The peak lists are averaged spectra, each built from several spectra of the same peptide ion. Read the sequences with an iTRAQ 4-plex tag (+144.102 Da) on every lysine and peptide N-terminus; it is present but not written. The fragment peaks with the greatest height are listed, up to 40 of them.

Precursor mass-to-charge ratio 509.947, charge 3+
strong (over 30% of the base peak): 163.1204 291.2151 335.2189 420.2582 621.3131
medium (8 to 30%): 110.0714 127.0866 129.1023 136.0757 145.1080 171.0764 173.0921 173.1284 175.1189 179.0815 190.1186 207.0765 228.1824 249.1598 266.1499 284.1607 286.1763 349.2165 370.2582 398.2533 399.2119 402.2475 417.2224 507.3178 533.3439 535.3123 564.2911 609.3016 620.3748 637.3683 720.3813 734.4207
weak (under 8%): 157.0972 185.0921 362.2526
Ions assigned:
145.1080 whole tag
291.2151 y1+
399.2119 b3-H2O+
402.2475 y2-H2O+
417.2224 b3+
420.2582 y2+
533.3439 y3+
564.2911 b4+
620.3748 y4+
621.3131 b5+
720.3813 b6+
Assignment: NGTFGVTSSIEK
Assignment confidence: almost certain, 99%
Elemental formula: C61[13C]6H110N16[15N]2O22
Explained intensity: 40%
Backbone bonds with an ion: 8 of 11
Stretches of unproven order: N1-T3, T7-S8

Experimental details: Organism of origin: Plasmodium falciparum. Spectra were acquired by HCD fragmentation.